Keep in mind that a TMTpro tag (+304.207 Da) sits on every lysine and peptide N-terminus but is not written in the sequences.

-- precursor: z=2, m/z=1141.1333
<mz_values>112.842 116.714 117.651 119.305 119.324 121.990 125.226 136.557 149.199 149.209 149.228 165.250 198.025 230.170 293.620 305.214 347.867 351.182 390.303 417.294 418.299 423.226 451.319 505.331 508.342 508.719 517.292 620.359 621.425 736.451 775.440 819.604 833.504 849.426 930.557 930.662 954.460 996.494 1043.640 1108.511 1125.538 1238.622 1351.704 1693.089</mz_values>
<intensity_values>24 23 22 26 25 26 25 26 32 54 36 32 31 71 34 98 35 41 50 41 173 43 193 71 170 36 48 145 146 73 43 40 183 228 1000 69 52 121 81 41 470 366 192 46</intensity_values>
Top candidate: LSDNDFEILPPDIGK - 99%
Chemical formula: C91[13C]14H167N19[15N]4O32
Calculated mass: 2280.2499 Da
Mass error: +1.0 ppm
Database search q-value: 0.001
Organism: Mus musculus
Precursor neutral mass: 2280.252 Da
Cleavage: one end was not made by the enzyme
Residues the ladder does not order: N4-D5
Labelled peaks: 305.21: tag ion; 390.30: a1; 418.30: b1; 423.23: internal-LPPD; 451.32: y1; 505.33: b2; 508.34: y2; 620.36: b3; 621.43: y3; 736.45: y4; 833.50: y5; 849.43: b5; 930.56: y6; 996.49: b6; 1043.64: y7; 1108.51: b7-NH3; 1125.54: b7; 1238.62: b8; 1351.70: b9

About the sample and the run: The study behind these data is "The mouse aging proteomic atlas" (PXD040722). The biological material was derived from Mus musculus. enzyme=trypsin. Spectra from Orbitrap Fusion Lumos.